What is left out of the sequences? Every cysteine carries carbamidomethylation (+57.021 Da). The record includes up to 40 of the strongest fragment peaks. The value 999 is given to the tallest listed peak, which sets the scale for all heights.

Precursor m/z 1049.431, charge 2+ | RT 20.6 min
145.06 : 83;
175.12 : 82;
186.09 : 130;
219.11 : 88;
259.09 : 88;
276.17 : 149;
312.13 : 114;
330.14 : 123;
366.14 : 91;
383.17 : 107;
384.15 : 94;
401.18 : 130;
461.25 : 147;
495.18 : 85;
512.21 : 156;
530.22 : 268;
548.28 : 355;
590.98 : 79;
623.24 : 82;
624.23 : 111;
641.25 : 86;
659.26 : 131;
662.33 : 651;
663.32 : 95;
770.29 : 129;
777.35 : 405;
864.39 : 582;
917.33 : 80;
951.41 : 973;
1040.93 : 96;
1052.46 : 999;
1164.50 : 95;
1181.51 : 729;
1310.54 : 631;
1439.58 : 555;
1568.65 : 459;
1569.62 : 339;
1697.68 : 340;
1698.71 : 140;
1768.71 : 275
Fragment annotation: 175.12 y1 | 276.17 y2 | 461.25 y4 | 548.28 y5 | 662.33 y6 | 777.35 y7 | 864.39 y8 | 951.41 y9 | 1052.46 y10 | 1181.51 y11 | 1310.54 y12 | 1439.58 y13 | 1568.65 y14 | 1697.68 y15 | 1768.71 y16 | 145.06 b2 | 330.14 b4 | 401.18 b5 | 530.22 b6 | 659.26 b7 | 917.33 b9 | 312.13 b4-H2O | 383.17 b5-H2O | 384.15 b5-NH3 | 512.21 b6-H2O | 641.25 b7-H2O | 770.29 b8-H2O | 1040.93 parent-NH3^2 | 186.09 internal GQ | 259.09 internal EE
Suggested sequence: GSGQAEEEEETSSDNSGQTR, probability 0.99
Mods: none | Calculated mass: 2096.8366 Da

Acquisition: The material is from Homo sapiens. Dissociation method: HCD.